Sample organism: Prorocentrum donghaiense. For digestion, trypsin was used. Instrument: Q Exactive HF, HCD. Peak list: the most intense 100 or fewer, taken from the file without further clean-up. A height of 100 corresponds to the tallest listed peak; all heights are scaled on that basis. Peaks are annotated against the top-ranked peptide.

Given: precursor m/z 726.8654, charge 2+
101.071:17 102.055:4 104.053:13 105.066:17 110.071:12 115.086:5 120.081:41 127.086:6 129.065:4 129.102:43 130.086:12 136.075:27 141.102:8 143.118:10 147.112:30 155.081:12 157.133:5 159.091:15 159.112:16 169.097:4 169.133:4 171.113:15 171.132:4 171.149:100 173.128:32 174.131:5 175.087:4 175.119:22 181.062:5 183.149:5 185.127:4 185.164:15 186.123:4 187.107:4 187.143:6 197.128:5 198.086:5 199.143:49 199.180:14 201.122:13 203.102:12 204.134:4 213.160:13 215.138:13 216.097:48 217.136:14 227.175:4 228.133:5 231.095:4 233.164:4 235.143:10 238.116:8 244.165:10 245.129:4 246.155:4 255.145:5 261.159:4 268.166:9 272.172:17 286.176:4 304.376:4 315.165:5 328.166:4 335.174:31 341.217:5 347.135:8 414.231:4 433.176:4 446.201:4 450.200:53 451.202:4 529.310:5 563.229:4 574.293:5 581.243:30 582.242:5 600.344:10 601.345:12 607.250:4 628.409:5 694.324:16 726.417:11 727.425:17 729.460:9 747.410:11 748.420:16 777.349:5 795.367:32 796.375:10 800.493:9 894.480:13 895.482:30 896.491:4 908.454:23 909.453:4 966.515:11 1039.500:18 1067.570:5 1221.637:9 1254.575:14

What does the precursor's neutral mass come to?
The value is 1451.716 Da, the product of (m/z − 1.00728) and 2.

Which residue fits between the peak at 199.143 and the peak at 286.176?
That is a gap of 87.033, so it matches serine (S) (residue mass 87.032).

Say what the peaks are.
147.112 is y1 +K, 335.174 is y3 +GM, 450.200 is y4 +D, 581.243 is y5 +M, 694.324 is y6 +L, 795.367 is y7 +T, 908.454 is y8 +L, 1039.500 is y9 +M, 1254.575 is y11 +SQ, 199.143 is b2 +VV, 286.176 is b3 +S, 414.231 is b4 +Q, 129.102 is y1-H2O, 130.086 is y1-NH3, 433.176 is y4-NH3, 563.229 is y5-H2O, 268.166 is b3-H2O, 171.149 is a2, 315.165 is VSQ internal, 347.135 is SQM internal, 101.071 is imm. Q, 104.053 is imm. M, 451.202 is y4 13C, 582.242 is y5 13C, 796.375 is y7 13C, 909.453 is y8 13C

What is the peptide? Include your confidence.
VVSQMLTLMDGMK
Conf.: secure